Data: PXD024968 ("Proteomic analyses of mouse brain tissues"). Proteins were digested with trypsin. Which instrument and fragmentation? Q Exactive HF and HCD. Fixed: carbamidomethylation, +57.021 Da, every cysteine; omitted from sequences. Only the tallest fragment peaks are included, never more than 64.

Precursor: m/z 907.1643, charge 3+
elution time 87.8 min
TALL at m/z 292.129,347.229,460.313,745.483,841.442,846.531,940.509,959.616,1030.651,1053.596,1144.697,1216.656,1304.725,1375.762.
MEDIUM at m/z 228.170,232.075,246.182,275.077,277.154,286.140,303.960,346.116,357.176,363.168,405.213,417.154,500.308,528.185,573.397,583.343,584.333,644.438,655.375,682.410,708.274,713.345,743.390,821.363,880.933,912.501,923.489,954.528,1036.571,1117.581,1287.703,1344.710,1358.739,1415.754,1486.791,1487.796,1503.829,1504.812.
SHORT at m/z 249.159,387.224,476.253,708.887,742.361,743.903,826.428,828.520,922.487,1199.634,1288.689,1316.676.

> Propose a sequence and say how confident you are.
VKLDQAGEVLYQACNAITTAILTVK (almost certain)

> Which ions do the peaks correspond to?
b2	228.170
int. AC	232.075
y2	246.182
int. LY-CO	249.159
int. LY	277.154
int. GEV	286.140
int. YQ	292.129
int. ACN	346.116
y3	347.229
int. LDQ	357.176
int. YQA	363.168
int. AITT	387.224
int. LYQ	405.213
int. ACNA	417.154
y4	460.313
int. LYQA	476.253
y5	573.397
y6	644.438
b6	655.375
y14-NH3(2+)	743.903
y7	745.483
y8-H2O	828.520
b8	841.442
y8	846.531
b16(2+)	880.933
b9-NH3	923.489
b9	940.509
y9	959.616
y10	1030.651
b10-NH3	1036.571
b10	1053.596
y11	1144.697
b11-NH3	1199.634
b11	1216.656
y12-NH3	1287.703
y12	1304.725
b12	1344.710
y13-NH3	1358.739
y13	1375.762
b13	1415.754
y14-NH3	1486.791
y14-NH3 iso1	1487.796
y14	1503.829

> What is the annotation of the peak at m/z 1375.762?
It is y13 at m/z 1375.762: the last 13 residues (ACNAITTAILTVK), charge 1+.

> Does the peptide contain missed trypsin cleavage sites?
The peptide has 1, after K2.

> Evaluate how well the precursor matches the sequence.
The m/z calculates to 907.1615, so the error is +3.1 ppm.

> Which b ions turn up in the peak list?
b2, b6, b8, b9, b10, b11, b12, b13 and b16.